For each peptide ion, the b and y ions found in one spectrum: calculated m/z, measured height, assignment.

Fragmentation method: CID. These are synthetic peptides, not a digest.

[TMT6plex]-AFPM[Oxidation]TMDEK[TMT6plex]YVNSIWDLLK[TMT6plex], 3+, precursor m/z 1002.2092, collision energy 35
301.207	6	b1
376.276	33	y1
448.276	22	b2
489.360	11	y2
602.444	44	y3
717.471	17	y4
763.393	11	b9²⁺
844.925	17	b10²⁺
894.459	22	b11²⁺
903.550	33	y5
919.053	39	y11²⁺
924.452	17	b6
951.481	44	b12²⁺
983.574	100	y12²⁺
1016.634	11	y6
1039.479	17	b7
1041.088	11	y13²⁺
1051.539	22	b14²⁺
1103.666	11	y7
1106.608	6	y14²⁺
1144.578	11	b15²⁺
1202.092	44	b16²⁺
1217.709	17	y8
1230.650	6	y16²⁺
1258.634	17	b17²⁺
1279.176	56	y17²⁺
1315.176	11	b18²⁺
1316.778	11	y9
1352.710	17	y18²⁺

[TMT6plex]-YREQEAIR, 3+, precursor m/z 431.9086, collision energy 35
175.119	34	y1
275.171	16	b2²⁺
288.203	11	y2
308.674	1	y5²⁺
339.692	15	b3²⁺
359.240	36	y3
393.234	12	b1
403.722	11	b4²⁺
451.246	4	y7²⁺
468.243	37	b5²⁺
488.283	20	y4
503.761	91	b6²⁺
549.335	1	b2
560.303	100	b7²⁺
616.341	9	y5
678.377	4	b3
745.384	3	y6
1006.516	4	b6

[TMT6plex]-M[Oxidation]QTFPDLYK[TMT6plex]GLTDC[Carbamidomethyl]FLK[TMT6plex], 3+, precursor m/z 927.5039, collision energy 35
376.276	10	y1
753.380	10	b4
770.452	10	y9²⁺
796.459	50	y4
799.936	10	b9²⁺
884.989	10	b11²⁺
908.526	100	y11²⁺
965.460	30	b6
993.026	30	b13²⁺
1012.534	10	y6
1014.566	40	y13²⁺
1088.100	20	y14²⁺
1138.624	10	y15²⁺
1182.639	10	y8
1202.653	20	y16²⁺

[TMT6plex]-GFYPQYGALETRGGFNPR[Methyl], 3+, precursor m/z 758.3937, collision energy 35
286.187	7	y2
287.192	7	b1
302.664	6	y5²⁺
331.174	1	y6²⁺
400.230	7	y3
409.225	3	y7²⁺
434.260	19	b2
459.749	51	y8²⁺
524.270	2	y9²⁺
547.299	5	y4
580.812	6	y10²⁺
597.323	46	b3
604.320	10	y5
616.331	8	y11²⁺
644.841	14	y12²⁺
661.342	37	y6
694.376	12	b4
726.373	65	y13²⁺
790.402	4	y14²⁺
806.920	21	b12²⁺
817.443	5	y7
822.435	36	b5
835.430	6	b13²⁺
838.929	72	y15²⁺
863.941	8	b14²⁺
918.490	6	y8
920.460	30	y16²⁺
937.475	14	b15²⁺
985.498	41	b6
993.995	11	y17²⁺
994.497	100	b16²⁺
1042.520	30	b7
1047.533	1	y9
1113.557	20	b8
1226.641	6	b9
1355.683	19	b10

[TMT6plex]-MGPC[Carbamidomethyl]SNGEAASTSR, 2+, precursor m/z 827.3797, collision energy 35
262.151	3	y2
361.211	43	b1
363.199	2	y3
389.688	1	y8²⁺
418.232	27	b2
450.231	9	y4
515.285	3	b3
521.268	9	y5
570.241	4	y11²⁺
592.305	81	y6
618.767	7	y12²⁺
647.278	14	y13²⁺
675.316	24	b4
721.348	8	y7
762.348	20	b5
778.369	43	y8
876.391	36	b6
892.412	16	y9
933.412	9	b7
979.444	21	y10
1062.455	84	b8
1133.492	33	b9
1139.475	7	y11
1204.529	35	b10
1236.527	38	y12
1291.561	11	b11
1293.549	100	y13
1392.609	5	b12
1479.641	17	b13

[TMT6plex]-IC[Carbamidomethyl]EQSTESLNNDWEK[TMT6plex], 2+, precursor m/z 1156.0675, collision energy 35
343.254	5	b1
376.276	19	y1
503.285	8	b2
505.318	10	y2
632.328	19	b3
691.398	100	y3
760.386	22	b4
806.425	10	y4
847.418	14	b5
920.468	17	y5
948.466	12	b6
1034.510	24	y6
1077.508	52	b7
1164.540	10	b8
1234.627	43	y8
1277.625	11	b9
1363.669	13	y9
1391.667	13	b10
1464.717	13	y10
1505.710	9	b11
1551.749	16	y11
1620.737	66	b12
1679.807	7	y12
1806.817	5	b13
1808.850	4	y13
1935.859	14	b14
1968.881	11	y14

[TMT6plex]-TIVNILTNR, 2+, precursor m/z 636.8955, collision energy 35
289.162	5	y2
331.218	46	b1
390.210	11	y3
444.302	50	b2
503.294	22	y4
543.370	44	b3
616.378	18	y5
657.413	84	b4
730.421	50	y6
770.497	100	b5
829.489	75	y7
883.581	81	b6
942.573	75	y8
984.629	29	b7
1098.672	30	b8

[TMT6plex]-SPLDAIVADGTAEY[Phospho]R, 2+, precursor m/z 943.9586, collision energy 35
317.202	8	b1
414.255	2	b2
418.149	9	y2
446.166	1	y7²⁺
527.339	6	b3
531.219	8	y9²⁺
547.191	5	y3
587.761	4	y10²⁺
618.228	7	y4
623.279	2	y11²⁺
642.366	65	b4
680.793	3	y12²⁺
713.403	15	b5
719.276	4	y5
737.335	5	y13²⁺
776.297	72	y6
785.861	6	y14²⁺
826.487	23	b6
891.324	25	y7
925.556	100	b7
962.362	15	y8
996.593	10	b8
1061.430	18	y9
1111.620	71	b9
1168.641	4	b10
1174.514	7	y10
1245.551	43	y11
1269.689	4	b11
1340.726	3	b12
1360.578	4	y12
1469.769	6	b13
1473.662	4	y13
1570.715	13	y14
1712.798	4	b14

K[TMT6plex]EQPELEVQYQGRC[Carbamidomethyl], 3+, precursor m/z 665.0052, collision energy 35
335.150	3	y2
342.150	2	y5²⁺
392.171	18	y3
421.234	3	b5²⁺
455.714	1	y7²⁺
477.777	8	b6²⁺
487.308	6	b2
520.230	13	y4
542.298	20	b7²⁺
576.777	7	y9²⁺
591.832	44	b8²⁺
615.366	19	b3
641.298	3	y10²⁺
683.293	17	y5
689.825	12	y11²⁺
712.419	1	b4
737.393	13	b10²⁺
801.422	52	b11²⁺
811.352	14	y6
818.375	2	y13²⁺
829.933	10	b12²⁺
841.462	3	b5
907.984	100	b13²⁺
910.420	10	y7
954.546	3	b6
1039.463	3	y8
1083.588	2	b7
1152.547	1	y9
1182.657	2	b8